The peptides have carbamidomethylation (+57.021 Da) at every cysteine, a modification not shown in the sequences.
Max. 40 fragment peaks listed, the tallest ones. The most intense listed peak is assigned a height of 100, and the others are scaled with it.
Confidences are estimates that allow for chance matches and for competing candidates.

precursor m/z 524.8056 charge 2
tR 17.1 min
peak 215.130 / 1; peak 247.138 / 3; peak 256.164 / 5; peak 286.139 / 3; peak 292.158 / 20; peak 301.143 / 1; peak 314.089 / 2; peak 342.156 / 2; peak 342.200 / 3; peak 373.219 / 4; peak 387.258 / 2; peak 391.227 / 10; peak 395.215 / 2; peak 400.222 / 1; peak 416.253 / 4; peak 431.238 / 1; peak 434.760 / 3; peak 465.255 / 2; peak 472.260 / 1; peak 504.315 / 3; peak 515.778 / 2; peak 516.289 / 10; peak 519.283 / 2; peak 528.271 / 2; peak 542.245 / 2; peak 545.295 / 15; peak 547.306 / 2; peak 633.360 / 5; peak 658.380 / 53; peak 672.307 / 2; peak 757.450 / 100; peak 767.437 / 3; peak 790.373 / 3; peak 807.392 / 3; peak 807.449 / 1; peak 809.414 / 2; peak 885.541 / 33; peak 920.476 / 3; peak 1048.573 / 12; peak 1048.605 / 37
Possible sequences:
1. YKVLEIQR - near certain
Molecular formula: C48H81N13O13
Theoretical neutral mass: 1047.6077 Da
Cleavages seen: 5 of 7
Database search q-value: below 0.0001
Measured neutral mass: 1047.597 Da
Residues the ladder does not order: I6-R8
Labelled peaks: 292.158 (b2), 342.200 (internal VLE), 373.219 (b3-18), 391.227 (b3), 416.253 (y3), 434.760 (y7-17^2), 504.315 (b4), 516.289 (parent-17^2), 528.271 (y4-17), 545.295 (y4), 633.360 (b5), 658.380 (y5), 757.450 (y6), 885.541 (y7), 1048.605 (parent)

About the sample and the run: Cleavage enzyme: trypsin.